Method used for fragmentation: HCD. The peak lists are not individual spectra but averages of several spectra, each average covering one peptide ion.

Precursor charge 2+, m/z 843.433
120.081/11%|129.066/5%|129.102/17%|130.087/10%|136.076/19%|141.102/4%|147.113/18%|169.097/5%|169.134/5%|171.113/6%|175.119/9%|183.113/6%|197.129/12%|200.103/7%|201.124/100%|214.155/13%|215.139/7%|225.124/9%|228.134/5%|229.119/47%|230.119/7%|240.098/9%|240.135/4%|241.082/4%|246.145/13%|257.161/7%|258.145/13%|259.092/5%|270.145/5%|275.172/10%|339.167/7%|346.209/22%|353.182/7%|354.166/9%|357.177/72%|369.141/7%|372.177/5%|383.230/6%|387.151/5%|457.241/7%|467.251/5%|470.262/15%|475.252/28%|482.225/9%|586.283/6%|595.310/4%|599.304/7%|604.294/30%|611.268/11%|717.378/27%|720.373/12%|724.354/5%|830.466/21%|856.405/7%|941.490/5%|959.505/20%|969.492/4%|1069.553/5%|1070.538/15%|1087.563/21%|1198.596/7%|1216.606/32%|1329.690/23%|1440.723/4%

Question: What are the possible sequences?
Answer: DIQLEQELLEEAQK, 99%

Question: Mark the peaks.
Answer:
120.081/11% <unassigned>|129.066/5% <unassigned>|129.102/17% <y1-H2O>|130.087/10% <y1-NH3>|136.076/19% <unassigned>|141.102/4% <unassigned>|147.113/18% <y1>|169.097/5% <unassigned>|169.134/5% <unassigned>|171.113/6% <unassigned>|175.119/9% <unassigned>|183.113/6% <unassigned>|197.129/12% <unassigned>|200.103/7% <int AQ>|201.124/100% <a2>|214.155/13% <unassigned>|215.139/7% <unassigned>|225.124/9% <unassigned>|228.134/5% <unassigned>|229.119/47% <b2>|230.119/7% <b2 M+1>|240.098/9% <unassigned>|240.135/4% <unassigned>|241.082/4% <int EE-H2O>|246.145/13% <unassigned>|257.161/7% <y2-H2O>|258.145/13% <y2-NH3>|259.092/5% <int EE>|270.145/5% <unassigned>|275.172/10% <y2>|339.167/7% <b3-H2O>|346.209/22% <y3>|353.182/7% <unassigned>|354.166/9% <int LEE-H2O>|357.177/72% <b3>|369.141/7% <int EQE-H2O>|372.177/5% <int LEE>|383.230/6% <unassigned>|387.151/5% <int EQE>|457.241/7% <y4-H2O>|467.251/5% <unassigned>|470.262/15% <b4>|475.252/28% <y4>|482.225/9% <unassigned>|586.283/6% <y5-H2O>|595.310/4% <unassigned>|599.304/7% <b5>|604.294/30% <y5>|611.268/11% <unassigned>|717.378/27% <y6>|720.373/12% <y12-H2O++>|724.354/5% <unassigned>|830.466/21% <y7>|856.405/7% <b7>|941.490/5% <y8-H2O>|959.505/20% <y8>|969.492/4% <b8>|1069.553/5% <y9-H2O>|1070.538/15% <y9-NH3>|1087.563/21% <y9>|1198.596/7% <y10-H2O>|1216.606/32% <y10>|1329.690/23% <y11>|1440.723/4% <y12-NH3>

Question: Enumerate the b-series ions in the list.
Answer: b2, b3, b4, b5, b7 and b8.

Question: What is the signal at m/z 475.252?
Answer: At m/z 475.252 the ion is y4, which denotes the last 4 residues (EAQK), charge 1+.

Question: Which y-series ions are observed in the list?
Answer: y1, y2, y3, y4, y5, y6, y7, y8, y9, y10 and y11.